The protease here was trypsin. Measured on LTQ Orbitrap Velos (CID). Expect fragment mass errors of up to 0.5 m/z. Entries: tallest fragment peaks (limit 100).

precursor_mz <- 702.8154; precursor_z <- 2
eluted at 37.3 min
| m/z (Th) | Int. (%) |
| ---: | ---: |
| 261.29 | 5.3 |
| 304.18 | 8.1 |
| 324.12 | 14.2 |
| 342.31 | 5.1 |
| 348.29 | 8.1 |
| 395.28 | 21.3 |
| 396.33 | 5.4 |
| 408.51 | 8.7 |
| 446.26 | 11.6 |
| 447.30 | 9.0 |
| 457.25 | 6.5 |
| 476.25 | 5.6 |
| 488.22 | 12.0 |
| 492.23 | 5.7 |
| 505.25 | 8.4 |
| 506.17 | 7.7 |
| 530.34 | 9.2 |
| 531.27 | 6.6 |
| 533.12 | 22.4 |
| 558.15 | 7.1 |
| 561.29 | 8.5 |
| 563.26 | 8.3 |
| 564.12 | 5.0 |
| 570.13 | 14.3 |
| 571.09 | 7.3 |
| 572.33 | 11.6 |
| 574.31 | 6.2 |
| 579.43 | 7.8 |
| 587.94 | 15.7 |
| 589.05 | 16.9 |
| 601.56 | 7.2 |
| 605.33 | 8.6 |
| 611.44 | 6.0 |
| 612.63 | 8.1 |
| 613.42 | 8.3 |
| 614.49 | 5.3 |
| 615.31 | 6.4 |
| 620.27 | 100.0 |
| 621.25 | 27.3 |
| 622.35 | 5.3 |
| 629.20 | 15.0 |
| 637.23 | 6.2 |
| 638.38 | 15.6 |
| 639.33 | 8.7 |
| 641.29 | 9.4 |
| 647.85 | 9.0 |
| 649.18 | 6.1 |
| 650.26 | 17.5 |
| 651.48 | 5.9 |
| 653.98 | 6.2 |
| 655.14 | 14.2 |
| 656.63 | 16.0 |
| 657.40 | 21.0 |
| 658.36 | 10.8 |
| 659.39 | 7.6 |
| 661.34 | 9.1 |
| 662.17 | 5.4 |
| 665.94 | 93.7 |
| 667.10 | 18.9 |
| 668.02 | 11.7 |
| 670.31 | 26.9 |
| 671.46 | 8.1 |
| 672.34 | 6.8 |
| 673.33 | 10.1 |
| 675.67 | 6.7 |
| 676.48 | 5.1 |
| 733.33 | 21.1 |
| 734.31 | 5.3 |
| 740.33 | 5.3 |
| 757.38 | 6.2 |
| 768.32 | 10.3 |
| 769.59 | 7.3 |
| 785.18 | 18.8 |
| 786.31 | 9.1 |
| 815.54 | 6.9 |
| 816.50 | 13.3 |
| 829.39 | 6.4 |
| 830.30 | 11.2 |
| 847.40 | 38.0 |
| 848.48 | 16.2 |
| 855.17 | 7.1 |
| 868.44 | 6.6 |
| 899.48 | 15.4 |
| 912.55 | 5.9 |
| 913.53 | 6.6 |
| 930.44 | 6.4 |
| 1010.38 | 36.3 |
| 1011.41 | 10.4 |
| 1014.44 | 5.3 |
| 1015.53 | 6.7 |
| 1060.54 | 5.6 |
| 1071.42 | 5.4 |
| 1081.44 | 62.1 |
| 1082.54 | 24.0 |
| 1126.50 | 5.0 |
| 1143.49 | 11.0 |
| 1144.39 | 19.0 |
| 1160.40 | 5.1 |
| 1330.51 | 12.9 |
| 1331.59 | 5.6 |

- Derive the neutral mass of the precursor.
  1403.616 Da, obtained as 2 × (m/z − 1.00728).

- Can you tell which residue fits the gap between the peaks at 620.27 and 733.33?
  The spacing of 113.06 matches leucine or isoleucine (L/I), whose residue mass is 113.08.

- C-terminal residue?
  Lysine, i.e. K.

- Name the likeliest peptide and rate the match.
  YC(+57.02)AYNISGGASGGK (0.99)

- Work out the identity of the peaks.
  476.25 is y6; 533.12 is y7; 620.27 is y8; 733.33 is y9; 847.40 is y10; 1010.38 is y11; 1081.44 is y12; 324.12 is b2; 558.15 is b4; 785.18 is b6; 1144.39 is b11; 829.39 is y10-H2O; 830.30 is y10-NH3; 655.14 is b5-NH3; 768.32 is b6-NH3; 855.17 is b7-NH3; 1126.50 is b11-H2O; 757.38 is a6; 734.31 is y9 M+1; 786.31 is b6 M+1; 848.48 is y10 M+1; 1011.41 is y11 M+1; 1082.54 is y12 M+1

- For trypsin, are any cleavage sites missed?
  The peptide contains none.

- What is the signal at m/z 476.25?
  For m/z 476.25, the assignment is y6: the last 6 residues (GASGGK), charge 1+.

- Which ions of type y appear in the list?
  y6, y7, y8, y9, y10, y11 and y12.

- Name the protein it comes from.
  Signal recognition particle subunit SRP68 (Srp68, Q9VSS2), residues 221 to 234.